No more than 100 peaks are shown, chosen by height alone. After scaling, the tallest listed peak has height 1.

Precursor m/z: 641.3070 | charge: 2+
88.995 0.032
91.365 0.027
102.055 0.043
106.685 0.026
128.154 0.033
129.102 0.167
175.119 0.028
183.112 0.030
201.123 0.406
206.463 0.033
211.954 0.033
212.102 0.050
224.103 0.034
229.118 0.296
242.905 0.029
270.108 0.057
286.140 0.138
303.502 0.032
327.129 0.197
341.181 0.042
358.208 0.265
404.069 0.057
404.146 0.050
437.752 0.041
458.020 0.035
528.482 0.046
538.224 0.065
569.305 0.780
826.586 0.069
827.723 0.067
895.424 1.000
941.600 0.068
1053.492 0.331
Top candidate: VEGTPNDPNPNK - highly likely
PTMs: none
Elemental formula: C53H84N16O21
Error: -0.2 ppm
Matched intensity: 82%
Backbone bonds with an ion: 5 of 11
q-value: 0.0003
Protein match: Putative mannose-1-phosphate guanyltransferase (G4V8W3)
Residues: 393-404
Species: Schistosoma mansoni
Measured neutral mass: 1280.599 Da
Fragment assignments:
895.42: y8
569.31: y5
201.12: a2
1053.49: y10
229.12: b2
358.21: y3
327.13: internal PND
129.10: y1-H2O
286.14: b3
538.22: internal PNDPN
212.10: internal PN
102.06: immonium E
341.18: y3-NH3

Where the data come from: Organism: Schistosoma mansoni. Sample conditions: material: esophageal fragment; time: adult, 45 days after mouse infection. Enzyme: trypsin.